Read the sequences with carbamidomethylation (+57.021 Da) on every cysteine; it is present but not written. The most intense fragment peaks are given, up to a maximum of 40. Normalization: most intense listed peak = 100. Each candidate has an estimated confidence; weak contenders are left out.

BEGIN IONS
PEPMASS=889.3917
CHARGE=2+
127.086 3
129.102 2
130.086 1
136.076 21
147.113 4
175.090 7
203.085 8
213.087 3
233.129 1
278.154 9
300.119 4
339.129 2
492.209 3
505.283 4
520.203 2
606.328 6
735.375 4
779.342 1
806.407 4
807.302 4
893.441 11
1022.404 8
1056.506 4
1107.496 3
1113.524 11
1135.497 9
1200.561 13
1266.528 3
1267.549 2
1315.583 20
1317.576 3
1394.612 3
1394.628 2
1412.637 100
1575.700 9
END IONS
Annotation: {"147.113": "y1 +K", "278.154": "y2 +M", "505.283": "y5 +GGI", "606.328": "y6 +T", "735.375": "y7 +E", "806.407": "y8 +A", "893.441": "y9 +S", "1056.506": "y10 +Y", "1113.524": "y11 +G", "1200.561": "y12 +S", "1315.583": "y13 +N[Deamidated]", "1412.637": "y14 +P", "1575.700": "y15 +Y", "203.085": "b2 +AM", "129.102": "y1-H2O", "130.086": "y1-NH3", "1394.628": "y14-H2O", "779.342": "y15-H2O(2+)", "175.090": "a2", "213.087": "internal-PN[Deamidated]", "300.119": "internal-PN[Deamidated]S", "520.203": "internal-PN[Deamidated]SGY", "136.076": "imm Y"}
Leading candidate: AMYPN[Deamidated]SGYSAETGGIMK
How sure: 0.99
Monoisotopic mass: 1776.7699 Da
Error: -0.6 ppm
Backbone bonds with an ion: 13 of 16
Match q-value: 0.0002
Residues whose order the peaks leave open: A1-M2, G13-I15

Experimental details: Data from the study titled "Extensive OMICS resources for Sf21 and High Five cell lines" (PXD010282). Species listed for the study: Spodoptera frugiperda and Trichoplusia ni. The sample: strain: High Five; material: cells; extract: tryptic peptides, high pH reversed-phase prefractionated; method: MaxQuant Andromeda peak list, HCD FTMS. Proteins were proteolysed with trypsin. Processing: isotope clusters collapsed and converted to charge 1; other peaks left as measured.